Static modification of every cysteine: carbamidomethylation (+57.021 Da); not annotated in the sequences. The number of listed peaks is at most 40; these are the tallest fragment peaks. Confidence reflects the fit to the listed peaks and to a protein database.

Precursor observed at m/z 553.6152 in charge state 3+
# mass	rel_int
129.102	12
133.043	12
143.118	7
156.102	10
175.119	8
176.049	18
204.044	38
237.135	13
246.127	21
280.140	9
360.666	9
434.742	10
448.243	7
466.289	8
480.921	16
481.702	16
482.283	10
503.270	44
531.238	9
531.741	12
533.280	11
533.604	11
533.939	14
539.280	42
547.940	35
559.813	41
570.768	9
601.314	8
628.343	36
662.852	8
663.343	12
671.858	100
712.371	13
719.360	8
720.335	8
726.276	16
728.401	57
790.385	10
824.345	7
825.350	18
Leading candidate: [Carbamyl]-CISHLHRTELHGR
Confidence: secure
Elemental formula: C68H111N27O20S | Calculated mass: 1657.8219 Da | Error: +1.1 ppm | Intensity explained: 60% | Organism: Homo sapiens | Order not shown by the fragments: T8-E9, L10-G12
Annotated peaks:
133.043	Imm-C(cam)
175.119	y1
176.049	a1
204.044	b1
434.742	y7 2+
448.243	y11 3+
482.283	y4
503.270	y8 2+
547.940	p-NH3 3+
559.813	y9 2+
628.343	y10 2+
662.852	y11-H2O 2+
663.343	y11-NH3 2+
671.858	y11 2+
712.371	y6
728.401	y12 2+

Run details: Source organism: Homo sapiens. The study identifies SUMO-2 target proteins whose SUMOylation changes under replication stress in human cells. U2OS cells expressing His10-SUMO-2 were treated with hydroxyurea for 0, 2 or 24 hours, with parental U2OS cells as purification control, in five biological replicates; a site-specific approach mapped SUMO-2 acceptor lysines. Digestion: trypsin. Precursors were fragmented using HCD.